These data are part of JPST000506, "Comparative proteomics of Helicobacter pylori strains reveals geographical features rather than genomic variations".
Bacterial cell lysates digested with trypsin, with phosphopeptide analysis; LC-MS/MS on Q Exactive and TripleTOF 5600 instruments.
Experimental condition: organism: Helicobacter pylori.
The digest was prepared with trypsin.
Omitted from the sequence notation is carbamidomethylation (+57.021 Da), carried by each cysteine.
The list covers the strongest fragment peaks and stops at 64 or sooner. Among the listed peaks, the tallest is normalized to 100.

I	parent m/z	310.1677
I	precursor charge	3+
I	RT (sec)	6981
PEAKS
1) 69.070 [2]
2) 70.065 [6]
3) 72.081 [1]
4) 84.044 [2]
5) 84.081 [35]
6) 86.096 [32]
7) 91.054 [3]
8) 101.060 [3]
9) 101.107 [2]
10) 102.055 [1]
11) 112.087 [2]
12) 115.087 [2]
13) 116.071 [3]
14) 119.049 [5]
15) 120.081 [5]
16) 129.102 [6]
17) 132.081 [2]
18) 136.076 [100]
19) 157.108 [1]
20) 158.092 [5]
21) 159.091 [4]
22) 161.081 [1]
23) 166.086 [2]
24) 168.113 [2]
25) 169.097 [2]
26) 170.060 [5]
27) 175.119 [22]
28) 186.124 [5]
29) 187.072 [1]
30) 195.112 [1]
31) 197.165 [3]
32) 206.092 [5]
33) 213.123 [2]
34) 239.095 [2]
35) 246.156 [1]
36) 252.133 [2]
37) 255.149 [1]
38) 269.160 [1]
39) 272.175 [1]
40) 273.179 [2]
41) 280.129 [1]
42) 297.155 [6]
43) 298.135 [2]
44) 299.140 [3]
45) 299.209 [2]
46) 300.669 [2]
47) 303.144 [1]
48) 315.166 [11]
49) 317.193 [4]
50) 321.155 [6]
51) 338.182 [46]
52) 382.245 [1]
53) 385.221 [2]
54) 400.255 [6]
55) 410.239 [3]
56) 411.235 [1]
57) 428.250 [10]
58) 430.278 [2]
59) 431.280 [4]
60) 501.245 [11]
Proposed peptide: KGELYYR 99%
Modified residues: none; Mass error: -0.2 ppm; Intensity explained: 77%; Protein match: Citrate synthase (gltA, P56062); Protein positions: 63-69
Matched peaks: 84.044 (E-H2O immonium); 84.081 (K-NH3 immonium); 86.096 (L/I immonium); 101.107 (a1); 102.055 (E immonium); 112.087 (R-NH3 immonium); 136.076 (Y immonium); 157.108 (y1-H2O); 158.092 (y1-NH3); 161.081 (y2-NH3^2); 168.113 (b2-H2O); 169.097 (b2-NH3); 175.119 (y1); 186.124 (b2); 187.072 (internal GE); 297.155 (b3-H2O); 315.166 (b3); 321.155 (y2-NH3); 338.182 (y2); 400.255 (a4); 410.239 (b4-H2O); 428.250 (b4); 501.245 (y3)